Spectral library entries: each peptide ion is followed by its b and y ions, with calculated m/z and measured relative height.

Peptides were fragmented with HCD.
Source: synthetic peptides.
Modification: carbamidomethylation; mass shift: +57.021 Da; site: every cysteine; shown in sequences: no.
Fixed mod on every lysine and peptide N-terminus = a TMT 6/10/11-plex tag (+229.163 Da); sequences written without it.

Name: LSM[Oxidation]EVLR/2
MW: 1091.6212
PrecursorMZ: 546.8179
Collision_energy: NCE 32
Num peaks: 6
175.12 100 y1
288.20 5 y2
343.25 24 b1
387.27 29 y3
430.29 11 b2
516.31 8 y4

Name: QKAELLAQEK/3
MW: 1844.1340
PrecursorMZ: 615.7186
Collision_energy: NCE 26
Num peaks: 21
317.19 4 y3(2+)
352.71 2 y4(2+)
376.28 27 y1
393.77 7 b3(2+)
409.25 1 y5(2+)
458.29 49 b4(2+)
505.32 25 y2
514.83 57 b5(2+)
571.37 100 b6(2+)
606.89 76 b7(2+)
633.38 39 y3
670.92 34 b8(2+)
704.41 50 y4
735.44 26 b9(2+)
744.46 13 y9(2+)
817.50 19 y5
915.57 2 b4
930.58 12 y6
1059.62 2 y7
1141.73 4 b6
1212.77 3 b7

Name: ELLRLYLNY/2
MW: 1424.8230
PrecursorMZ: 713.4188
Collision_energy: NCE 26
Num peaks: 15
182.08 7 y1
296.12 17 y2
359.21 26 b1
371.24 11 b4(2+)
409.21 6 y3
427.79 8 b5(2+)
472.30 9 b2
509.32 16 b6(2+)
565.86 22 b7(2+)
585.38 11 b3
622.88 100 b8(2+)
841.46 8 y6
1017.63 10 b6
1067.62 22 y8
1130.71 15 b7

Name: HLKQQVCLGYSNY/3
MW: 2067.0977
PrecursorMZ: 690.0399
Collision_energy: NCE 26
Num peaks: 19
182.08 21 y1
296.12 30 y2
367.23 2 b1
383.16 19 y3
419.29 5 b3(2+)
480.31 3 b2
483.32 4 b4(2+)
546.22 4 y4
547.35 14 b5(2+)
596.88 42 b6(2+)
603.24 4 y5
676.90 39 b7(2+)
716.33 3 y6
733.44 61 b8(2+)
761.95 93 b9(2+)
843.48 100 b10(2+)
876.36 4 y7
887.00 63 b11(2+)
944.02 42 b12(2+)

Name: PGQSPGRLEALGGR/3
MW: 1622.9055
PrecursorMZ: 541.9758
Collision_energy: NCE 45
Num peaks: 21
175.12 100 y1
232.14 7 y2
289.16 23 y3
384.24 29 b2
402.25 19 y4
455.26 12 b7(2+)
473.28 50 y5
511.80 5 b8(2+)
512.30 43 b3
513.30 18 y10(2+)
556.81 6 y11(2+)
576.32 37 b9(2+)
599.34 42 b4
602.33 30 y6
611.84 13 b10(2+)
649.35 5 y13(2+)
696.89 4 b12(2+)
715.41 30 y7
725.40 13 b13(2+)
753.41 5 b6
1151.64 5 b9

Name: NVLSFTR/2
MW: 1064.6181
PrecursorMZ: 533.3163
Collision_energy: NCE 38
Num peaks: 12
175.12 100 y1
276.17 11 y2
344.21 49 b1
423.24 4 y3
443.28 67 b2
510.27 14 y4
556.37 64 b3
623.35 28 y5
643.40 83 b4
722.42 25 y6
790.47 31 b5
891.51 19 b6

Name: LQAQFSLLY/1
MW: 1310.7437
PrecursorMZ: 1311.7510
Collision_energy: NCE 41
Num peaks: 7
343.25 72 b1
471.31 100 b2
542.35 46 b3
670.41 57 b4
817.48 21 b5
904.51 13 b6
1017.59 1 b7

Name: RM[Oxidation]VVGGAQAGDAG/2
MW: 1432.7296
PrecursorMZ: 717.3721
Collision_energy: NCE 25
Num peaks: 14
147.08 1 y2
262.10 1 y3
386.27 1 b1
390.16 3 y5
518.22 1 y6
522.79 6 b8(2+)
558.31 10 b9(2+)
586.82 6 b10(2+)
644.34 100 b11(2+)
679.86 32 b12(2+)
703.30 3 y9
731.44 4 b4
916.52 1 b7
1044.58 2 b8

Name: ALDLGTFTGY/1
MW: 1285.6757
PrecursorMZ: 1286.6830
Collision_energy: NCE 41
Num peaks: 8
182.08 1 y1
239.10 1 y2
301.21 41 b1
414.29 17 b2
529.32 100 b3
642.40 10 b4
699.42 16 b5
800.47 4 b6

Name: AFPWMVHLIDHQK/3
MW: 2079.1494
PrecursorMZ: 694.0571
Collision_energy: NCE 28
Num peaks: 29
301.21 9 b1
321.20 20 y3(2+)
376.28 33 y1
378.71 5 y4(2+)
435.26 9 y5(2+)
448.28 15 b2
491.80 27 y6(2+)
504.33 31 y2
549.79 100 b7(2+)
560.33 39 y7(2+)
606.33 79 b8(2+)
609.86 8 y8(2+)
641.39 60 y3
662.88 35 b9(2+)
675.38 6 y9(2+)
720.39 72 b10(2+)
731.41 12 b4
756.42 51 y4
788.92 16 b11(2+)
816.95 12 y11(2+)
852.95 13 b12(2+)
862.45 23 b5
869.50 51 y5
890.48 8 y12(2+)
961.52 50 b6
982.59 20 y6
1098.58 8 b7
1119.65 4 y7
1439.77 5 b10

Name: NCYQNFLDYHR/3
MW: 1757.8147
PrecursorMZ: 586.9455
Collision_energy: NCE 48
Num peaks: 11
175.12 59 y1
312.18 13 y2
344.21 69 b1
475.24 39 y3
504.24 100 b2
590.27 22 y4
667.31 19 b3
703.35 9 y5
795.37 12 b4
850.42 5 y6
909.41 8 b5